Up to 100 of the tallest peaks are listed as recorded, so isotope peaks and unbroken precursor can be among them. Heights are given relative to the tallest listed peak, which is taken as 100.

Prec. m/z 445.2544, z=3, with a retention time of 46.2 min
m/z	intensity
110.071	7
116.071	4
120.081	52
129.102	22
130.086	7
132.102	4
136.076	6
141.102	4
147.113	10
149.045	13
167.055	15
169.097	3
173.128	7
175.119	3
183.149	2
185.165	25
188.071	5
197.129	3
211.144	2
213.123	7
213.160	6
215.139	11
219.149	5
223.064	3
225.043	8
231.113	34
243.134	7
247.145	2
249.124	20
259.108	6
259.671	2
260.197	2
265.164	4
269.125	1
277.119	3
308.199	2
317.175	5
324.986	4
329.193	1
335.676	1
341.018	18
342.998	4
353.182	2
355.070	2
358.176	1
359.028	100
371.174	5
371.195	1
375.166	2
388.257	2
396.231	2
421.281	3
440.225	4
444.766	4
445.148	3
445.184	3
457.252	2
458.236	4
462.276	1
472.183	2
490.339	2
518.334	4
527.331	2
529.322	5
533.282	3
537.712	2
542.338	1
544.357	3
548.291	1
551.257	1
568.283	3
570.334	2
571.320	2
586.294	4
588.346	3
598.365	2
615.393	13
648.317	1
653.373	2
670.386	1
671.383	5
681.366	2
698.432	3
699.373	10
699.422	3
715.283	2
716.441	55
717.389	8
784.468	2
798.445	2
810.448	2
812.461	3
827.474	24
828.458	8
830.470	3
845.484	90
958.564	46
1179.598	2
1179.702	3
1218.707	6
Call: EFVIETARQLK
Reliability: 99%
Precursor error: +0.9 ppm; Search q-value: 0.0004; Precursor neutral mass: 1332.741 Da; Residues the ladder does not order: E1-F2
Annotated peaks:
y1	147.113
y2	260.197
y3	388.257
y4	544.357
y5	615.393
y5^2	308.199
y6	716.441
y7	845.484
y8	958.564
y9^2	529.322
b2	277.119
y1-18	129.102
y1-17	130.086
y4-17	527.331
y5-17	598.365
y6-18	698.432
y6-17	699.422
y7-18	827.474
y7-17	828.458
b2-18	259.108
b3-18	358.176
a2	249.124
internal-VI-28	185.165
internal-VI	213.160
internal-IE-28	215.139
internal-FV-28	219.149
internal-IE	243.134
internal-FV	247.145
internal-TAR	329.193
internal-TARQ	457.252
internal-ETAR	458.236
immonium F	120.081

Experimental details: Material from Homo sapiens was analysed. The experiment did not involve protease digestion of the sample. Instrument = orbitrap.